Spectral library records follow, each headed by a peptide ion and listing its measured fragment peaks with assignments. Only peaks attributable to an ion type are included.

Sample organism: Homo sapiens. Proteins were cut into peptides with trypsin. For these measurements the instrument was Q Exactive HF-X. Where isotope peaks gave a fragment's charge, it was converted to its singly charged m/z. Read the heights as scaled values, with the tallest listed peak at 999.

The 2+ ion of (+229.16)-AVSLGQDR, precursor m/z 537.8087
{"mz": 101.071, "i": 70} (immonium Q)
{"mz": 112.087, "i": 95} (immonium R-NH3)
{"mz": 157.109, "i": 25} (y1-H2O)
{"mz": 158.093, "i": 177} (y1-NH3)
{"mz": 175.119, "i": 921} (y1)
{"mz": 230.171, "i": 895} (whole tag)
{"mz": 273.120, "i": 104} (y2-NH3)
{"mz": 273.213, "i": 158} (a1)
{"mz": 290.146, "i": 27} (y2)
{"mz": 301.115, "i": 26} (internal GQD)
{"mz": 301.208, "i": 271} (b1)
{"mz": 372.281, "i": 54} (a2)
{"mz": 400.277, "i": 165} (b2)
{"mz": 414.198, "i": 17} (internal LGQD)
{"mz": 458.200, "i": 47} (y4-NH3)
{"mz": 459.313, "i": 27} (a3)
{"mz": 469.298, "i": 60} (b3-H2O)
{"mz": 475.226, "i": 51} (y4)
{"mz": 487.309, "i": 307} (b3)
{"mz": 571.284, "i": 19} (y5-NH3)
{"mz": 572.398, "i": 57} (a4)
{"mz": 582.382, "i": 43} (b4-H2O)
{"mz": 588.312, "i": 32} (y5)
{"mz": 600.393, "i": 128} (b4)
{"mz": 657.415, "i": 138} (b5)
{"mz": 658.316, "i": 19} (y6-NH3)
{"mz": 675.344, "i": 100} (y6)
{"mz": 774.413, "i": 92} (y7)
{"mz": 785.475, "i": 39} (b6)
{"mz": 900.508, "i": 67} (b7)
{"mz": 1074.613, "i": 999} (precursor)
Posterior probability: 99%